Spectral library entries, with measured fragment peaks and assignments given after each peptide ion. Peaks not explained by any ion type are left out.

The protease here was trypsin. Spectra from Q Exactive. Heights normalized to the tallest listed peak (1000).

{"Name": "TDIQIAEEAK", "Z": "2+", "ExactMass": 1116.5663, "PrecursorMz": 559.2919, "mz_values": [84.081, 86.097, 101.071, 147.113, 189.087, 200.140, 201.124, 217.082, 218.150, 314.172, 329.182, 330.130, 330.167, 347.193, 440.214, 458.224, 476.236, 529.261, 547.272, 614.352, 624.338, 642.345, 660.357, 771.386, 788.410, 901.496], "intensity_values": [143, 1000, 38, 179, 70, 87, 502, 181, 120, 40, 74, 47, 56, 73, 105, 113, 45, 157, 224, 44, 208, 117, 237, 182, 133, 55], "assignment": ["imm(K-NH3)", "imm(L/I)", "imm(Q)", "y1+", "a2+", "y2-H2O+", "y2-NH3+", "b2+", "y2+", "int(IAE)", "y3-H2O+", "int(AEE)", "b3+", "y3+", "b4-H2O+", "b4+", "y4+", "y5-H2O+", "y5+", "a6+", "b6-H2O+", "b6+", "y6+", "b7+", "y7+", "y8+"]}
ID confidence: confident

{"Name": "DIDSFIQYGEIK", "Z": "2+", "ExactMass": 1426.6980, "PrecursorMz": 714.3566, "mz_values": [101.071, 102.055, 120.081, 129.103, 130.087, 136.076, 147.113, 187.072, 201.123, 203.066, 207.113, 229.119, 235.108, 242.150, 260.197, 292.130, 300.156, 326.135, 332.124, 344.145, 350.135, 371.229, 389.217, 389.242, 413.166, 431.178, 446.261, 463.220, 478.194, 560.237, 578.249, 609.325, 719.372, 720.358, 737.385, 850.467, 997.534, 1084.567, 1181.585, 1199.596], "intensity_values": [19, 18, 126, 52, 41, 58, 85, 36, 1000, 51, 12, 233, 26, 42, 104, 12, 16, 19, 125, 85, 201, 39, 12, 19, 81, 46, 175, 79, 59, 45, 13, 305, 56, 182, 207, 345, 168, 151, 42, 326], "assignment": ["imm(Q)", "imm(E)", "imm(F)", "y1-H2O+", "y1-NH3+", "imm(Y)", "y1+", "int(GE)", "a2+", "int(DS)", "int(SF-CO)", "b2+", "int(SF)", "int(IQ)", "y2+", "int(QY)", "int(GEI)", "b3-H2O+", "int(DSF-H2O)", "b3+", "int(DSF)", "y3-H2O+", "int(FIQ)", "y3+", "b4-H2O+", "b4+", "y4+", "int(IDSF)", "int(QYGE)", "b5-H2O+", "b5+", "y5+", "y6-H2O+", "y6-NH3+", "y6+", "y7+", "y8+", "y9+", "y10-H2O+", "y10+"]}
ID confidence: confident